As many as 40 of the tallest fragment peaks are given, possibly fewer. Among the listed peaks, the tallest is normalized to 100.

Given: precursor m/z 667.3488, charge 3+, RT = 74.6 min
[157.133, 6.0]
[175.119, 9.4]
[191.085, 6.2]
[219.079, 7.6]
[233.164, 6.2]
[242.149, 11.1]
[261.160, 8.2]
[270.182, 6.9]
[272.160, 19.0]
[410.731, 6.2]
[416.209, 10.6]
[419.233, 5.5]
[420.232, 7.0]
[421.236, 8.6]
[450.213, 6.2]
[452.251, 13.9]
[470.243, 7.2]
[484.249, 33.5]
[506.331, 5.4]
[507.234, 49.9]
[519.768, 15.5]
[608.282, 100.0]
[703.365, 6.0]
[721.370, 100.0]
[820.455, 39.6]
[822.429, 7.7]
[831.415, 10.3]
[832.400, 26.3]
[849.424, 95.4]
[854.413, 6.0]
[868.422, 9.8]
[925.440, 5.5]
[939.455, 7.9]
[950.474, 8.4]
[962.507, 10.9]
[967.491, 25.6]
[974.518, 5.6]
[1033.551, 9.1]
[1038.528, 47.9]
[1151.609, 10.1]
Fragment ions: y1 175.119, internal M[Oxidation]A-CO 191.085, internal M[Oxidation]A 219.079, internal LQ 242.149, internal LTG 272.160, b7++ 410.731, y7-H2O++ 416.209, y3 450.213, b8++ 484.249, y4 507.234, b9++ 519.768, y5 608.282, y6 721.370, b7 820.455, y7-H2O 831.415, y7-NH3 832.400, y7 849.424, y8 962.507, b8 967.491, y9 1033.551, b9 1038.528, b10 1151.609
Hits: {"LLHDELVM[Oxidation]ALQLTGC[Propionamide]TR": "medium, 75%", "something unlisted": "very low, 25%"}

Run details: Organism of origin: Ectocarpus siliculosus. Conditions of this sample: strain: Ec32; material: histones from isolated nuclei; extract: acid-extracted histones, SDS-PAGE gel band, protease digest. Peptides were produced with trypsin as the protease. The spectra come from Q Exactive HF-X, and fragmentation was by HCD.